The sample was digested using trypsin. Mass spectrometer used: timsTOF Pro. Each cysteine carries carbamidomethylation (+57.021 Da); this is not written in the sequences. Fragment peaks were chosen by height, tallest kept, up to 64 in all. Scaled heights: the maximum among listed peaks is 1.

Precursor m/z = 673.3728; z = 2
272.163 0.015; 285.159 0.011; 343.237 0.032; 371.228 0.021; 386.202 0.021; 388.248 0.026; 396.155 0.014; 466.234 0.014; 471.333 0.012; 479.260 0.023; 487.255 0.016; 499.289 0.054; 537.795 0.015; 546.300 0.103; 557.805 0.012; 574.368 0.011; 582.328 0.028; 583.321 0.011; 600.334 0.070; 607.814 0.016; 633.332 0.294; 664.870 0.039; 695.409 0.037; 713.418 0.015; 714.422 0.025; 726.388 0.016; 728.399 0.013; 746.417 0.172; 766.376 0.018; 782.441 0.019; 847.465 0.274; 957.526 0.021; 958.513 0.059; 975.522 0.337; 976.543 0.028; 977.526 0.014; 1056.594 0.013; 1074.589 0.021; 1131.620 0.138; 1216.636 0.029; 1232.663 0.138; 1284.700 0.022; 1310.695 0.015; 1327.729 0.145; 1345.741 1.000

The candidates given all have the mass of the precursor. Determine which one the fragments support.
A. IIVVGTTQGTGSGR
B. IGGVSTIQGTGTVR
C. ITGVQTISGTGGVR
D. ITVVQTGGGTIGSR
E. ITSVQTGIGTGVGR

C, sequence ITGVQTISGTGGVR. Matched b and y ions: 1 for A, 1 for B, 15 for C, 2 for D and 4 for E.

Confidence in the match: firm, 99%
Fragment matches:
mz,ion
272.163,b(3)
343.237,a(4)
371.228,b(4)
386.202,int(TGVQ)
479.260,y(10)-H2O(2+)
499.289,b(5)
537.795,y(11)(2+)
546.300,y(6)
557.805,y(12)-NH3(2+)
582.328,b(6)-H2O
600.334,b(6)
633.332,y(7)
664.870,p-NH3(2+)
695.409,b(7)-H2O
713.418,b(7)
728.399,y(8)-H2O
746.417,y(8)
782.441,b(8)-H2O
847.465,y(9)
957.526,y(10)-H2O
958.513,b(10)
975.522,y(10)
1056.594,y(11)-H2O
1074.589,y(11)
1131.620,y(12)
1232.663,y(13)
1345.741,p